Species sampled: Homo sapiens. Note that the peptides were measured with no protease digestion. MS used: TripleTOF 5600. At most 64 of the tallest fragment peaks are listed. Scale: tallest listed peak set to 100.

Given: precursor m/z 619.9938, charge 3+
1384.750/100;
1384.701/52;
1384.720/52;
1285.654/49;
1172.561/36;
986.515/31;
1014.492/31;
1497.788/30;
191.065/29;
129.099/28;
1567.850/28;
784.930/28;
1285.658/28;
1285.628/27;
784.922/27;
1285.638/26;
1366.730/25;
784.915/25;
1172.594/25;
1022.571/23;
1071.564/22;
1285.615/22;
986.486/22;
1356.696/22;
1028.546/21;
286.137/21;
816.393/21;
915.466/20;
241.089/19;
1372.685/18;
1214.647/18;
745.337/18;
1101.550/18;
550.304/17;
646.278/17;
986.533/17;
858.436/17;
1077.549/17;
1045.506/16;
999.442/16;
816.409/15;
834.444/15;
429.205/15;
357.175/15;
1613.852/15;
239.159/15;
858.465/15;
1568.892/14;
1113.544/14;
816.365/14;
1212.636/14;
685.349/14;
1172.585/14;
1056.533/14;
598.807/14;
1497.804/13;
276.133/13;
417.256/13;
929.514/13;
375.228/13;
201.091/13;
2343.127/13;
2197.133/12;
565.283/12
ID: RDKDTELGIADAVIAVDG (confidence 99%)
Mods: none | Chemical formula: C78H132N22O30 | Theoretical neutral mass: 1856.9480 Da | Intensity explained: 27% | Cleavages seen: 11 of 17 | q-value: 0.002 | Source protein: Probable carboxypeptidase X1 (CPXM1, Q96SM3) | Position in protein: 630-647 | Precursor neutral mass: 1856.960 Da | Order taken from the database: R1-E6, D17-G18
Explained peaks:
y2	191.065
b6	745.337
b7	858.436
b8	915.466
b9	1028.546
b10^2+	550.304
b11	1214.647
b12	1285.638
b13	1384.701
b14	1497.788
b15^2+	784.915
b16^2+	834.444
b11-H2O^2+	598.807
b13-H2O	1366.730
a13	1356.696
int. DAV	286.137
int. GIAD	357.175